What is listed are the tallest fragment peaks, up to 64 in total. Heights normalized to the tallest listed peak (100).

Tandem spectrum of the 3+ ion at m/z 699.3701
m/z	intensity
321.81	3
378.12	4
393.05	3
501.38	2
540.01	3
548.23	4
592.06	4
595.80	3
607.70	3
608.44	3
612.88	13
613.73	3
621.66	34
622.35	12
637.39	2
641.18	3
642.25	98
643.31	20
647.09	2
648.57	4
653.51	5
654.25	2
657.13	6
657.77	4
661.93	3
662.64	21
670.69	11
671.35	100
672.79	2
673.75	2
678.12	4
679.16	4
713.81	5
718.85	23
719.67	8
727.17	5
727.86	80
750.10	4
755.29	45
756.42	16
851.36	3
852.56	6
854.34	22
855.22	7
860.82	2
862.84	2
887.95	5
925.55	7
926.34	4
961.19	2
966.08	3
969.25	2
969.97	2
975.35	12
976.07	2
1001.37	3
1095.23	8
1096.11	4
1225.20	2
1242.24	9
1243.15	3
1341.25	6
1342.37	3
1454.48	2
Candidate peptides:
1. ASYADNKTDEFVLPSVIVK (firm)
Modifications: none
Monoisotopic mass: 2095.0837 Da
Bonds covered: 8 of 18
Organism: Trichococcus patagoniensis
Precursor neutral mass: 2095.088 Da
Stretches of unproven order: A1-Y3, D5-K7, T8-E10, P14-V18
Peak annotations: b12++ at 671.35, y6+ at 642.25, b13++ at 727.86, y7+ at 755.29, b11++ at 621.66, b13-H2O++ at 718.85, y8+ at 854.34, b12-NH3++ or b12-H2O++ at 662.64, y6+ isotope at 643.31, y7+ isotope at 756.42, b11-H2O++ or b11-NH3++ at 612.88, b18++ at 975.35, b11+ at 1242.24, b10+ at 1095.23, y8+ isotope at 855.22, b12+ at 1341.25, y16++ at 887.95, b10+ isotope at 1096.11, b7+ at 750.10, y7++ at 378.12, b10++ at 548.23, b12+ isotope at 1342.37, b4+ at 393.05, b11+ isotope at 1243.15, y9+ at 1001.37, b13+ at 1454.48, y12++ at 673.75

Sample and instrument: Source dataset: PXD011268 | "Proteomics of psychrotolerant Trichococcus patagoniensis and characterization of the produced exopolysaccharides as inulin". Species of origin: Trichococcus patagoniensis. Recorded for this sample: strain: DSM 18806T; material: cells; treatment: growth at 30 °C; extract: French press lysate, in-gel tryptic digest; fraction: gel slice b. Digestion enzyme: trypsin. Mass spectrometer LTQ Orbitrap, fragmentation CID. Expect fragment mass errors of up to 0.5 m/z.